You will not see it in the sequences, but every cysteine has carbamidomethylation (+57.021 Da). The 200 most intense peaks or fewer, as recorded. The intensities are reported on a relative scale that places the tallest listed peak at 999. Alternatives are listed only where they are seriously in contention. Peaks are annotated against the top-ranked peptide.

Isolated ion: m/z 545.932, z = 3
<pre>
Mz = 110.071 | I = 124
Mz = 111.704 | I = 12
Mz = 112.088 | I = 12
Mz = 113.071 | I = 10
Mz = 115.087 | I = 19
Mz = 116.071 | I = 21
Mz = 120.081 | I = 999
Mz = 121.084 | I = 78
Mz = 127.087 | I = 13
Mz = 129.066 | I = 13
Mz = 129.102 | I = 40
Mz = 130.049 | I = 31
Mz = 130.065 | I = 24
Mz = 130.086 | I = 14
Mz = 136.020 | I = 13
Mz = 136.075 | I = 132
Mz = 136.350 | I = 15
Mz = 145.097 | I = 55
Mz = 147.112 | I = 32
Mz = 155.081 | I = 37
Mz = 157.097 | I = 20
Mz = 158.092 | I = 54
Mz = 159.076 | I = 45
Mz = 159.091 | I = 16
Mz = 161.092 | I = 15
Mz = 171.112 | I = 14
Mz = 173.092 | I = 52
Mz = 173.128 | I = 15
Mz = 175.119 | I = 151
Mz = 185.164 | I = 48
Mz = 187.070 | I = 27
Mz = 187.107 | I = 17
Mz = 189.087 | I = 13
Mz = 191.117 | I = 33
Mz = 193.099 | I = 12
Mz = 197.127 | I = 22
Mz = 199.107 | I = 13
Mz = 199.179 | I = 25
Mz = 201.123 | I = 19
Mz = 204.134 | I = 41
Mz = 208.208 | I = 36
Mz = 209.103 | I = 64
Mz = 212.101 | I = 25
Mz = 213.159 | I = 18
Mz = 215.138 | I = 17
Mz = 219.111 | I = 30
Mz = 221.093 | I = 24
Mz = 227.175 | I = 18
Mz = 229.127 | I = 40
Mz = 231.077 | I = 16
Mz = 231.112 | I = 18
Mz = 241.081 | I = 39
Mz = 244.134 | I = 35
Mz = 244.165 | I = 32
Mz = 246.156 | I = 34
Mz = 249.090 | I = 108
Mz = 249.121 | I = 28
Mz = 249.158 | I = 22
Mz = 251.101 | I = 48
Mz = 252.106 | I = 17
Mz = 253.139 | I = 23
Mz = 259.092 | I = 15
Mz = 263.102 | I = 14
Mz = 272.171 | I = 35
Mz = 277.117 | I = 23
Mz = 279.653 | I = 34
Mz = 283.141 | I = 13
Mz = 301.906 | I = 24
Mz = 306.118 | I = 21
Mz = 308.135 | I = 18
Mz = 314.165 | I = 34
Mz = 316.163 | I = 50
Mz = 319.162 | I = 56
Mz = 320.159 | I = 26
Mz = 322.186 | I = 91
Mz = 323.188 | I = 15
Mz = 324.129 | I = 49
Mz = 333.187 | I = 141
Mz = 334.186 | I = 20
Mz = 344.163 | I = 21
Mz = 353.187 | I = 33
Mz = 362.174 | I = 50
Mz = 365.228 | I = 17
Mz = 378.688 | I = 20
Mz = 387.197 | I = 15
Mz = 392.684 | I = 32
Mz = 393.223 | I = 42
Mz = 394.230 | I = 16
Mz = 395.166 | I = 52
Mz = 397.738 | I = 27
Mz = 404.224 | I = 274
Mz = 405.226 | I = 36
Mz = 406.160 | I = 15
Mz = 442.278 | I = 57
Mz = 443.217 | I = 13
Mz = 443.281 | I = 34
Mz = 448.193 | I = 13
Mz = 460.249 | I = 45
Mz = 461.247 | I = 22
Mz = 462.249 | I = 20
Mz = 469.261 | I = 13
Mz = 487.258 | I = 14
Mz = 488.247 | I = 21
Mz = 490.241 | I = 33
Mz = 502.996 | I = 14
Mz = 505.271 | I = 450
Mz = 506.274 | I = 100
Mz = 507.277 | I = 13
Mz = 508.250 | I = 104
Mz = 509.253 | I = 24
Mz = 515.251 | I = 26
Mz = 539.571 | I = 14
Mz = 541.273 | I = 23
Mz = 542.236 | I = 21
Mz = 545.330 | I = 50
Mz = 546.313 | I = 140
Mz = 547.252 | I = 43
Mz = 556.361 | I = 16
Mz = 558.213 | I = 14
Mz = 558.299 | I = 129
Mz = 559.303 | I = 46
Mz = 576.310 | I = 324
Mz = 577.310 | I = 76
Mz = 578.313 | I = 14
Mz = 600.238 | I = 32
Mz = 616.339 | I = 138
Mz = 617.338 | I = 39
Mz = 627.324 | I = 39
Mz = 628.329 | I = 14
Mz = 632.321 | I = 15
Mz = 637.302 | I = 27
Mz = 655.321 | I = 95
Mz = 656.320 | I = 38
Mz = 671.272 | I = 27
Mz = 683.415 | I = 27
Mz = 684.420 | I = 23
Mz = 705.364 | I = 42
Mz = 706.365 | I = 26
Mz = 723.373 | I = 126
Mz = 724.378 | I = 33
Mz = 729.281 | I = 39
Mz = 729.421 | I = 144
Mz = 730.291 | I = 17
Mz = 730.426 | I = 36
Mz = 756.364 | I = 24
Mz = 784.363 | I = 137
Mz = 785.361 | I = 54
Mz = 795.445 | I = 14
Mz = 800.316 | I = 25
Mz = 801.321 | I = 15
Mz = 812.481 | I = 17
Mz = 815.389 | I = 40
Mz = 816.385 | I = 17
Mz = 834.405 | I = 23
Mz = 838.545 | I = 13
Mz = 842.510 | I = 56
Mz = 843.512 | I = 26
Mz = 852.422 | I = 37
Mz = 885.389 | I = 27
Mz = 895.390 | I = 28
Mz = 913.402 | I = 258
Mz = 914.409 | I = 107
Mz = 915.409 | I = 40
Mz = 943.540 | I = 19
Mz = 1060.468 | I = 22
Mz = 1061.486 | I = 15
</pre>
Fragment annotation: 175.119 y(1)+ +R; 246.156 y(2)+ +A; 333.187 y(3)+ +S; 404.224 y(4)+ +A; 505.271 y(5)+ +T; 253.139 y(5)++; 576.310 y(6)+ +A; 723.373 y(7)+ +F; 852.422 y(8)+ +E; 322.186 b(3)+ +IAH; 393.223 b(4)+ +A; 508.250 b(5)+ +D; 655.321 b(6)+ +F; 784.363 b(7)+ +E; 392.684 b(7)++; 913.402 b(8)+ +E; 1060.468 b(9)+ +F; 158.092 y(1)-NH3+; 229.127 y(2)-NH3+; 316.163 y(3)-NH3+; 387.197 y(4)-NH3+; 487.258 y(5)-H2O+; 488.247 y(5)-NH3+; 244.134 y(5)-H2O++; 558.299 y(6)-H2O+; 279.653 y(6)-H2O++; 705.364 y(7)-H2O+; 353.187 y(7)-H2O++; 834.405 y(8)-H2O+; 490.241 b(5)-H2O+; 637.302 b(6)-H2O+; 319.162 b(6)-H2O++; 895.390 b(8)-H2O+; 365.228 a(4)+; 627.324 a(6)+; 756.364 a(7)+; 145.097 internal AT-CO; 155.081 internal AT-H2O; 159.076 internal AS; 173.092 internal AT; 187.070 internal AD; 191.117 internal FA-CO; 209.103 internal AH; 219.111 internal FA; 241.081 internal EE-H2O; 249.121 internal FE-CO; 259.092 internal EE; 263.102 internal DF; 277.117 internal FE; 320.159 internal FAT; 324.129 internal HAD; 395.166 internal AHAD; 406.160 internal FEE; 110.071 Imm-H; 112.088 Imm-R-NH3; 120.081 Imm-F; 121.084 Imm-F isotope; 323.188 b(3)+ isotope; 394.230 b(4)+ isotope; 405.226 y(4)+ isotope; 506.274 y(5)+ isotope; 507.277 y(5)+ 2nd isotope; 509.253 b(5)+ isotope; 559.303 y(6)-H2O+ isotope; 577.310 y(6)+ isotope; 578.313 y(6)+ 2nd isotope; 628.329 a(6)+ isotope; 656.320 b(6)+ isotope; 706.365 y(7)-H2O+ isotope; 724.378 y(7)+ isotope; 785.361 b(7)+ isotope; 914.409 b(8)+ isotope; 915.409 b(8)+ 2nd isotope
Putative peptide: IAHADFEEFATASAR
Reliability: 0.99
Alternative assignments: none
Modified residues: none | Molecular formula: C72H106N20O24 | Explained intensity: 67%

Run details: The protein sample was treated with trypsin for digestion. Mass spectrometer Q Exactive, fragmentation HCD.